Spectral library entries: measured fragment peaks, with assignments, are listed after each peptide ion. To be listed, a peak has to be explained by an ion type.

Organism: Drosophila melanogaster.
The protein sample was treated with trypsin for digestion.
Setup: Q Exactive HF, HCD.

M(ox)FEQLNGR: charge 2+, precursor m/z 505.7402
86.097 52 imm. L/I
120.081 27 imm. F
230.140 15 y4++
267.116 69 a2
295.111 24 b2
346.185 30 y3
459.268 47 y4
570.303 22 y5-NH3
587.327 64 y5
716.371 100 y6
863.436 30 y7
Confidence: confident, 99%

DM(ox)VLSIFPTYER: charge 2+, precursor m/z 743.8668
136.076 13 imm. Y
175.119 11 y1
263.070 74 b2
362.137 44 b3
665.328 37 y5
812.396 60 y6
925.482 31 y7
1012.507 100 y8
1125.595 58 y9
1224.671 25 y10
Confidence: confident, 99%

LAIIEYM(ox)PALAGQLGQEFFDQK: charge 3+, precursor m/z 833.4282
185.129 19 b2
186.088 13 int. GQ
257.125 10 int. AGQ
257.162 7 y2-H2O
258.146 13 y2-NH3
275.172 19 y2
282.182 7 int. PAL
298.213 22 b3
299.172 5 int. GQL
311.107 4 int. YM(ox)
315.131 6 int. GQE
353.221 6 int. PALA
390.200 20 y3
406.195 5 int. IEY
411.299 6 b4
422.140 7 int. EYM(ox)-H2O
440.151 8 int. EYM(ox)
537.268 25 y4
538.302 14 int. PALAGQ
540.341 7 b5
553.234 6 int. IEYM(ox)
684.337 29 y5
795.366 6 y6-H2O
813.380 21 y6
850.441 37 b7
924.414 10 y7-NH3
941.438 9 y7
981.437 10 y8-NH3
998.461 100 y8
1018.531 24 b9
1094.517 5 y9-NH3
1111.543 33 y9
1131.621 12 b10
1202.655 5 b11
1222.572 6 y10-NH3
1239.599 5 y10
1296.628 27 y11
1367.664 23 y12
1480.747 9 y13
1648.829 10 y15
Confidence: confident, 99%